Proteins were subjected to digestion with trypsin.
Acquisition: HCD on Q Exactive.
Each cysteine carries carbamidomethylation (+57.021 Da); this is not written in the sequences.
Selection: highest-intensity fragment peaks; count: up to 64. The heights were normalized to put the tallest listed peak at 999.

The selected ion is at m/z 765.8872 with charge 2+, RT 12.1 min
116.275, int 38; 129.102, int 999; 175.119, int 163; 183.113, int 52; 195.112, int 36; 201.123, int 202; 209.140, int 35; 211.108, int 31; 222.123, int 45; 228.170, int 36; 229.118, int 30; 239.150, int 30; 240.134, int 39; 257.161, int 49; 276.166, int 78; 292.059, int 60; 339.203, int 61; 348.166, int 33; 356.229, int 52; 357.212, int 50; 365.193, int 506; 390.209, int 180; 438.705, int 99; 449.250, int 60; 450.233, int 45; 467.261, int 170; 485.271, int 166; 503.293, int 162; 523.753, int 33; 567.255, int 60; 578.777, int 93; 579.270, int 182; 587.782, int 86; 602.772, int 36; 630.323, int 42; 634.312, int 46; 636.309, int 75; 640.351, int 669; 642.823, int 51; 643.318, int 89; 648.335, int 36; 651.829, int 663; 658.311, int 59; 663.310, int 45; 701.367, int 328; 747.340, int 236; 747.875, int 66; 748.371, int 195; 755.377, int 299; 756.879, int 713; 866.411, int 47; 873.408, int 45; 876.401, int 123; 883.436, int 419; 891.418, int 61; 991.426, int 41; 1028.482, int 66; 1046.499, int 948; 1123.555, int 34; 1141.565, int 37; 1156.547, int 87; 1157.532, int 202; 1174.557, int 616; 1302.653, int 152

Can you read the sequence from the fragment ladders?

Precursor neutral mass is 1529.760 Da (m/z 765.8872, charge state 2+).

y series, reading in from the C-terminus, initial value water plus a proton (19.018):
y1 175.119: +156.101 = R
y2 276.166: +101.047 = T
y3 390.209: +114.043 = N
y4 503.293: +113.084 = L/I
y5 640.351: +137.058 = H
y6 755.377: +115.026 = D
y7 883.436: +128.059 = Q
y8 1046.499: +163.063 = Y
y9 1174.557: +128.058 = Q
y10 1302.653: +128.096 = K
Last y ion to whole peptide (MH+): 228.11 = possibly D + L/I, or E + V

Take a proton (1.007) as the start and read the b series from the N-terminus:
b2 229.118: +228.111 = possibly D + L/I, or E + V, or M + P
b3 357.212: +128.094 = K
b4 485.271: +128.059 = Q
b5 648.335: +163.064 = Y
b7 891.418: +243.083 = possibly D + Q, or E + N, or G + W
b8 1028.482: +137.064 = H
b9 1141.565: +113.083 = L/I
Gap between the last b ion and the whole peptide (MH+, less water): 371.19 = an unassigned stretch

These steps get as far as [228.111]KQYQDHLNTR, leaving the gaps open. Each L may be isoleucine.

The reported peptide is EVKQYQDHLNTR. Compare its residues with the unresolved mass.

- EV: calculated 228.111, observed 228.111
Peptide mass: 1529.759 Da (calculated).

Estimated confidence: 99%
Fragment annotation:
- y1, 175.119
- a2, 201.123
- b2-H2O, 211.108
- VK internal, 228.170
- b2, 229.118
- KQ internal, 257.161
- y2, 276.166
- b3-H2O, 339.203
- VKQ internal, 356.229
- b3, 357.212
- HLN internal, 365.193
- y3, 390.209
- b4-H2O, 467.261
- b4, 485.271
- y4, 503.293
- y8++, 523.753
- y9-H2O++, 578.777
- y9-NH3++, 579.270
- y9++, 587.782
- b5-H2O, 630.323
- y5, 640.351
- y10-H2O++, 642.823
- y10-NH3++, 643.318
- b5, 648.335
- y10++, 651.829
- y11++, 701.367
- y6, 755.377
- parent-H2O++, 756.879
- y7-NH3, 866.411
- b7-H2O, 873.408
- y7, 883.436
- b7, 891.418
- b8, 1028.482
- y8, 1046.499
- b9-H2O, 1123.555
- b9, 1141.565
- y9-H2O, 1156.547
- y9-NH3, 1157.532
- y9, 1174.557
- y10, 1302.653